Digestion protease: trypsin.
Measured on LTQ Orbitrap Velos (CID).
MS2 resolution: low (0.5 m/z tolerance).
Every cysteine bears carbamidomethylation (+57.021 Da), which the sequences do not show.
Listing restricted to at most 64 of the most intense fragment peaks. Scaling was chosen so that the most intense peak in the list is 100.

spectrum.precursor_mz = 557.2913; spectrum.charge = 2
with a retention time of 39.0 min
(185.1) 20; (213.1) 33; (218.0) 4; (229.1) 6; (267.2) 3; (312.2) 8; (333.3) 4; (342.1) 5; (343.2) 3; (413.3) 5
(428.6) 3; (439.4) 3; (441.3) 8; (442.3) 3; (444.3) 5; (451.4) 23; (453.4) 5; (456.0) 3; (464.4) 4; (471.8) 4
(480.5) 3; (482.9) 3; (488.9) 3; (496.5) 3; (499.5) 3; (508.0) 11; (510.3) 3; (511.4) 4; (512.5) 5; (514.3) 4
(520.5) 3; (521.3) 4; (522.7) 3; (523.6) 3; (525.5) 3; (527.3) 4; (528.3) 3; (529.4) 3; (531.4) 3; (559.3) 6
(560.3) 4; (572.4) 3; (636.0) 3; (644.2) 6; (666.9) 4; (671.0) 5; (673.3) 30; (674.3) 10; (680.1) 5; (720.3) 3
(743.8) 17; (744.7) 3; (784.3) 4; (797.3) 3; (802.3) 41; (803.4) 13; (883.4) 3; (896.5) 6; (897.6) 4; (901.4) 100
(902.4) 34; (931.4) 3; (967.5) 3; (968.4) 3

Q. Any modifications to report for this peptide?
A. No, there is none to report.

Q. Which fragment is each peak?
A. 218.0 [y2], 333.3 [y3], 559.3 [y5], 673.3 [y6], 802.3 [y7], 901.4 [y8], 451.4 [y8(2+)], 508.0 [y9(2+)], 213.1 [b2], 312.2 [b3], 441.3 [b4], 896.5 [b8], 967.5 [b9], 444.3 [y4-18], 784.3 [y7-18], 883.4 [y8-18], 185.1 [a2], 413.3 [a4], 527.3 [a5], 442.3 [b4 iso1], 674.3 [y6 iso1], 803.4 [y7 iso1], 897.6 [b8 iso1], 902.4 [y8 iso1]

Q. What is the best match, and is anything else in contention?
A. VLVENPEDAK 99%

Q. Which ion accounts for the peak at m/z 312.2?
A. That's b3 at m/z 312.2, in other words the first 3 residues (VLV), charge 1+.

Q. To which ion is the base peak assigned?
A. The peak at m/z 901.4 is assigned to y8, which represents the last 8 residues (VENPEDAK), charge 1+.

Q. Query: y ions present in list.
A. y2, y3, y5, y6, y7, y8 and y9.